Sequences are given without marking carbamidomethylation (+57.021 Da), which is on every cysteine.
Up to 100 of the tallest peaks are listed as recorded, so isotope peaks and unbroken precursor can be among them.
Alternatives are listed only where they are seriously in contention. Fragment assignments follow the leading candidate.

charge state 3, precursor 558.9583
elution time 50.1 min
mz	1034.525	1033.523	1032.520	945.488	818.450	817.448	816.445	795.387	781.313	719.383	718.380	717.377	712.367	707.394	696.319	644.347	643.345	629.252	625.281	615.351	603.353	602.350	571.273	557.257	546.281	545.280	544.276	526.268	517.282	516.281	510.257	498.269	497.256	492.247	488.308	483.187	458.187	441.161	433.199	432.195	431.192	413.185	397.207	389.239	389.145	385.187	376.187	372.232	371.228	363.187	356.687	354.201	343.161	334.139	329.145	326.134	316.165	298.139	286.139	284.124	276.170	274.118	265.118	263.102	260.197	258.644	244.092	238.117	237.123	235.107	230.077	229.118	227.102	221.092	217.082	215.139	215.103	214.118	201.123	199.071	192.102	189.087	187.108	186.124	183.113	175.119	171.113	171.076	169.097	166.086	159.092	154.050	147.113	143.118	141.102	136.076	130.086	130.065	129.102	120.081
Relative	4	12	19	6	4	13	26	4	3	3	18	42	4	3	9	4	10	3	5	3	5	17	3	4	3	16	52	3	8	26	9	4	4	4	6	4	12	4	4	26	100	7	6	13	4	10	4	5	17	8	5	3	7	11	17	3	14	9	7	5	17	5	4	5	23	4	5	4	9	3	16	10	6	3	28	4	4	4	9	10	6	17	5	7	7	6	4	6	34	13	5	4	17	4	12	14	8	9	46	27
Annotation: 147.113 y1, 260.197 y2, 389.239 y3, 488.308 y4, 602.350 y5, 717.377 y6, 816.445 y7, 945.488 y8, 1032.520 y9, 169.097 b2, 316.165 b3, 431.192 b4, 544.276 b5, 643.345 b6, 129.102 y1-H2O, 130.086 y1-NH3, 371.228 y3-H2O, 413.185 b4-H2O, 526.268 b5-H2O, 712.367 b7-H2O, 141.102 a2, 516.281 a5, 615.351 a6, 186.124 int NV-CO, 187.108 int VS, 189.087 int SE-CO, 199.071 int SE-H2O, 201.123 int DI-CO, 214.118 int NV, 215.103 int VD, 217.082 int SE, 229.118 int DI, 230.077 int DN, 235.107 int FD-CO, 263.102 int FD, 329.145 int VDN, 334.139 int AFD, 343.161 int NVE, 376.187 int FDI, 458.187 int EVDN, 120.081 immonium F, 372.232 y3-H2O+i, 432.195 b4+i, 433.199 b4+2i, 517.282 a5+i, 545.280 b5+i, 546.281 b5+2i, 603.353 y5+i, 644.347 b6+i, 718.380 y6+i, 719.383 y6+2i, 817.448 y7+i, 818.450 y7+2i, 1033.523 y9+i, 1034.525 y9+2i
Candidate: PAFDIVSEVDNVELK (prob. 99%)
PTMs: none
Molecular formula: C75H119N17O26
From protein: Nucleotide-binding protein VSAL_I1728 (VSAL_I1728, B6EN03)
Position in protein: 2-16
Organism: Aliivibrio salmonicida
Stretches of unproven order: P1-A2

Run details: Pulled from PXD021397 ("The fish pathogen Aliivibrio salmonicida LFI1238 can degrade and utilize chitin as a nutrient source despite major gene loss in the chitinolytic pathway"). Source species: Aliivibrio salmonicida LFI1238. Experimental condition: strain: LFI1238; medium: minimal medium with 1% beta-chitin as sole carbon source; time: mid-exponential phase. Proteolysis was carried out with trypsin. Acquisition: HCD on Q Exactive.